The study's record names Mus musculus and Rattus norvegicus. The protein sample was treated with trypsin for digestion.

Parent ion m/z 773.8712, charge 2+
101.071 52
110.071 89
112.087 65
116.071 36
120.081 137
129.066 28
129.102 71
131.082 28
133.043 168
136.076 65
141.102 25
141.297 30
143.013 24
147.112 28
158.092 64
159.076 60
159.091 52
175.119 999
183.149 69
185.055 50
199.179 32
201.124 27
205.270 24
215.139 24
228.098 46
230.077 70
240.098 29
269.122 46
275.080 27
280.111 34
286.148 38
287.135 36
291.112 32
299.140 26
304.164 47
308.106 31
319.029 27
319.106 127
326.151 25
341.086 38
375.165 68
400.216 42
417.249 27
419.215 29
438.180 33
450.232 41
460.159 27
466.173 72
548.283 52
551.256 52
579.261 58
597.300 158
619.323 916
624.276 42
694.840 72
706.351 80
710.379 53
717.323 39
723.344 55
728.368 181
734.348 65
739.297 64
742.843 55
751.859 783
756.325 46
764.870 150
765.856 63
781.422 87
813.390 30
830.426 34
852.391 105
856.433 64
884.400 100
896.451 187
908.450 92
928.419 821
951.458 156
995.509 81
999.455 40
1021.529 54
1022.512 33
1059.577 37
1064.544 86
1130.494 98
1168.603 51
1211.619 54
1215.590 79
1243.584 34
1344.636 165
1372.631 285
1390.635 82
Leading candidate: TGC[+57.0215]FIVIDAMLER + a sodium ion in place of a proton (+21.982 Da) (site open)
How sure: 0.90
Measured neutral mass: 1545.728 Da
Peak identities:
175.119: y1 +R
304.164: y2 +E
417.249: y3 +L
548.283: y4 +M
619.323: y5 +A
756.325: y6 +D[+21.9819]
694.840: y11^2+
723.344: y12^2+ +G
159.076: b2 +TG
319.106: b3 +C[+57.0215]
466.173: b4 +F
579.261: b5 +I
928.419: b8 +VID[+21.9819]
999.455: b9 +A
1130.494: b10 +M
1243.584: b11 +L
1372.631: b12 +E
158.092: y1-NH3
286.148: y2-H2O
287.135: y2-NH3
400.216: y3-NH3
739.297: y6-NH3
852.391: y7-NH3
951.458: y8-NH3
1064.544: y9-NH3
1211.619: y10-NH3
131.082: a2
291.112: a3
438.180: a4
1215.590: a11
1344.636: a12
764.870: precursor-H2O^2+
280.111: internal C[+57.0215]F-CO
308.106: internal C[+57.0215]F
112.087: imm. R-NH3
120.081: imm. F
133.043: imm. C(cam)